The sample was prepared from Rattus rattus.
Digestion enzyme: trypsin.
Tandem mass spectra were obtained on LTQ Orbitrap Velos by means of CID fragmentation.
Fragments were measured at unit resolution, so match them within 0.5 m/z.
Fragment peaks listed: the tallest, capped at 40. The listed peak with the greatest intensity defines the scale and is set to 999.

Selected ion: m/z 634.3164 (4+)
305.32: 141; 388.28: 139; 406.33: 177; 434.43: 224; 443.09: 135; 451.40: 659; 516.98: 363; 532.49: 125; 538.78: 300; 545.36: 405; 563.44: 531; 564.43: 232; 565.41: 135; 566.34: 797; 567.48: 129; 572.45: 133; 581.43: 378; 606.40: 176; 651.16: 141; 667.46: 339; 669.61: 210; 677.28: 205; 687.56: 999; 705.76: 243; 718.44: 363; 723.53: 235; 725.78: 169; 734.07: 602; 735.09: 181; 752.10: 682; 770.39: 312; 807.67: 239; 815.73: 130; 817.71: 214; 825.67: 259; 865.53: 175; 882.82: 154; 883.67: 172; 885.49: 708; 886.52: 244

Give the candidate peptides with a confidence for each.
(itraq8)-TC(cam)GFDFGGNIIM(ox)FSTDK(itraq8)
Assignment confidence: high, 99%

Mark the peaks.
406.33  b1
451.40  y1
566.34  b2 or y2
581.43  y7 2+
667.46  y3
687.56  b10 2+
723.53  y10 2+
752.10  y11 2+
770.39  b4
817.71  b12 2+
825.67  y12 2+
885.49  b5
886.52  b5 isotope